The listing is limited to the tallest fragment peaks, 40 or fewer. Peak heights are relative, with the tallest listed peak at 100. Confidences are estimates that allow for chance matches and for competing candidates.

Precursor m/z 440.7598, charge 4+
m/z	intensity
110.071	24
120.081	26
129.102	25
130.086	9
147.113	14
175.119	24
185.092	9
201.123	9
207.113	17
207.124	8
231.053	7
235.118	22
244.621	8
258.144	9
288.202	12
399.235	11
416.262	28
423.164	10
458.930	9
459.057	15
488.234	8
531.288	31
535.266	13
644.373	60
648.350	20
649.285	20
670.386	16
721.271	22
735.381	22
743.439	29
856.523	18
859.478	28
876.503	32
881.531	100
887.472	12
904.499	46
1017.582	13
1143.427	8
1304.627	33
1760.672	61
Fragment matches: 644.37 (y5) | 904.50 (b8) | 876.50 (a8) | 531.29 (y4) | 743.44 (y6) | 416.26 (y3) | 120.08 (b3-18(2+)) | 110.07 (imm H) | 175.12 (y1) | 856.52 (y7) | 670.39 (b6) | 1017.58 (b9) | 887.47 (b8-17) | 288.20 (y2) | 399.24 (y3-17)
Best match: KAGK(+57.02)LDPHLVLDQLR
Conf.: 0.30
Could also be: KAGKLD(+57.02)PHLVLDQLR, 0.15; (+57.02)-KAGKLDPHLVLDQLR, 0.15

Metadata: Species: Homo sapiens. The protease used was trypsin. Instrument of acquisition: Orbitrap Fusion Lumos. Multiply charged fragments may be listed at their singly charged m/z, since the data were charge-deconvoluted.